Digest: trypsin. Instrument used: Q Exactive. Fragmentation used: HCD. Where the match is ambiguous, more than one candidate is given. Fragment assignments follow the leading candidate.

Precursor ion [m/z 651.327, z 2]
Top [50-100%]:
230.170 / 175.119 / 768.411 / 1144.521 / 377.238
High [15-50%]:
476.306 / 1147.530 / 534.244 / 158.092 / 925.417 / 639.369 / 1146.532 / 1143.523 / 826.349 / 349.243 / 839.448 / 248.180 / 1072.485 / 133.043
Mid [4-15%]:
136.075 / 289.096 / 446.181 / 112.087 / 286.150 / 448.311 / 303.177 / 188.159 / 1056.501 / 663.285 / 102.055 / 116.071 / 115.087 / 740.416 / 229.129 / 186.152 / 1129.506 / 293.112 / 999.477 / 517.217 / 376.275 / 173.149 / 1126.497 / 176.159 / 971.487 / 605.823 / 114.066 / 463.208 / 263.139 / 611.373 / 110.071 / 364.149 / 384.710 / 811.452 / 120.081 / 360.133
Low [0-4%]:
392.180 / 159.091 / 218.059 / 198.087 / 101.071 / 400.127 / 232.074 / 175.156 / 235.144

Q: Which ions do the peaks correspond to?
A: y_1 175.119 | y_3 303.177 | y_4 463.208 | y_5 534.244 | y_6 663.285 | y_7 826.349 | y_8 925.417 | b_1 377.238 | b_2 476.306 | b_3 639.369 | b_4 768.411 | b_5 839.448 | b_6 999.477 | b_7 1056.501 | y_1-NH3 158.092 | y_2-NH3 229.129 | y_3-NH3 286.150 | y_4-NH3 446.181 | y_5-NH3 517.217 | a_1 349.243 | a_2 448.311 | a_3 611.373 | a_4 740.416 | a_5 811.452 | a_6 971.487 | internal-C[Carbamidomethyl]G 218.059 | internal-AC[Carbamidomethyl] 232.074 | internal-VY-CO 235.144 | internal-VY 263.139 | internal-AC[Carbamidomethyl]G 289.096 | internal-YE 293.112 | internal-AC[Carbamidomethyl]GA 360.133 | internal-YEA 364.149 | internal-VYE 392.180 | imm E 102.055 | imm R-NH3 112.087 | imm F 120.081 | imm C(cam) 133.043 | imm Y 136.075 | cleaved tag 230.170

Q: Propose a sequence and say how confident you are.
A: [TMT6plex]-FVYEAC[Carbamidomethyl]GAR (0.99)

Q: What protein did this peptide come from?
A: DDB1- and CUL4-associated factor 8 (Dcaf8, Q8N7N5), residues 163 to 171 (shared; other genes: 1).

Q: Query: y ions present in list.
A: y1, y3, y4, y5, y6, y7 and y8.

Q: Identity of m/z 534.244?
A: At m/z 534.244 the ion is y_5, which denotes the last 5 residues (ACGAR), charge 1+.